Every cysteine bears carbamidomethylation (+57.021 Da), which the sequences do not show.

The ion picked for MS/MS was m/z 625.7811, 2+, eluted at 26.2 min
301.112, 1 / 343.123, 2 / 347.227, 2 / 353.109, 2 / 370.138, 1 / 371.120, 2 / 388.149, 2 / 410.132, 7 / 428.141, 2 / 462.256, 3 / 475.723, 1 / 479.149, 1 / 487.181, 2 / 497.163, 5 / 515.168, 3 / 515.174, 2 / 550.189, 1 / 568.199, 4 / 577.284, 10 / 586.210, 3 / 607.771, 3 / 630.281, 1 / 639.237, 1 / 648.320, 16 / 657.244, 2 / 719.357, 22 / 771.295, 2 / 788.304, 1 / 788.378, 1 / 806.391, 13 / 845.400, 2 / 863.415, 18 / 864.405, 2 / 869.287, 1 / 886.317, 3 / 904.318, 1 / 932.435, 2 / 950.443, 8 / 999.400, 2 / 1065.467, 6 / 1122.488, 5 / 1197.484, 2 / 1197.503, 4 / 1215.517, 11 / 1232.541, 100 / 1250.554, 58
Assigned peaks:
1250.554 p
719.357 y7
863.415 y9
648.320 y6
806.391 y8
577.284 y5
950.443 y10
1065.467 y11
1122.488 y12
886.317 b10-H2O
462.256 y4
586.210 b7-NH3
371.120 b4-NH3
347.227 y3
932.435 y10-H2O
515.174 b6-NH3
428.141 b5-NH3
388.149 b4
657.244 b8-NH3
845.400 y9-H2O
771.295 b9-H2O
999.400 b11-H2O
301.112 b3
904.318 b10
475.723 y10++
370.138 b4-H2O
788.378 y8-H2O
Leading candidate: QGDSGSAADDLSK - very high
Share of listed intensity explained: 55%
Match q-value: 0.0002
Observed mass: 1249.548 Da

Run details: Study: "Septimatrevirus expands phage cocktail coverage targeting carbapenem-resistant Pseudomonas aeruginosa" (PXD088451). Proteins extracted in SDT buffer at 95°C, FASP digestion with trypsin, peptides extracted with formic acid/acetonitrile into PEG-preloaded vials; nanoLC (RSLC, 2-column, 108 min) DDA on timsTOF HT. Proteins were digested with trypsin. MS used: timsTOF HT.